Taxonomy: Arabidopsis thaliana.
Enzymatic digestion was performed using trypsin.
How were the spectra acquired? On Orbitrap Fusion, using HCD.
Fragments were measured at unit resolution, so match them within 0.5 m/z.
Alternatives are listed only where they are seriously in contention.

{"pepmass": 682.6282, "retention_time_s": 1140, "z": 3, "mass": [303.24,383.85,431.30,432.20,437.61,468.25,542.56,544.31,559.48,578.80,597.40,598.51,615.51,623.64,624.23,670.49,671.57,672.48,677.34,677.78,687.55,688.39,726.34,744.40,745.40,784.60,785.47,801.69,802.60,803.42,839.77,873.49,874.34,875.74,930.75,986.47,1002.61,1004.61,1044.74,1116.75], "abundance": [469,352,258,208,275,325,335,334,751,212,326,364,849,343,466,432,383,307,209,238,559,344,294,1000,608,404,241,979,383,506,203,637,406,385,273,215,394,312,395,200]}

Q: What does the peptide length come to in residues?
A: 16 residues.

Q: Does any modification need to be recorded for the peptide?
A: Nope.

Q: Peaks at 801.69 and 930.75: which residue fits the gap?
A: Between the peaks lies a gap of 129.06, matching glutamate (E), for which the residue mass is 129.04.

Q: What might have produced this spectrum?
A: {"EREEAEEENENQQQQR": "99%"}

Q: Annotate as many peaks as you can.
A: 744.40: b6 or b12++, 801.69: y6, 615.51: b5, 559.48: y4, 873.49: b7, 687.55: y5, 303.24: y2, 874.34: b7 M+1, 1044.74: y8, 1002.61: b8, 802.60: y6 M+1, 623.64: b10++, 544.31: b4, 726.34: b6-H2O, 437.61: b7++, 930.75: y7, 431.30: y3, 1116.75: b9

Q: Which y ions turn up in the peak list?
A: y2, y3, y4, y5, y6, y7 and y8.

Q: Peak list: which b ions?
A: b4, b5, b7, b8, b9 and b10.

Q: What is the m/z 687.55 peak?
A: That peak, m/z 687.55, is y5: the last 5 residues (QQQQR), charge 1+.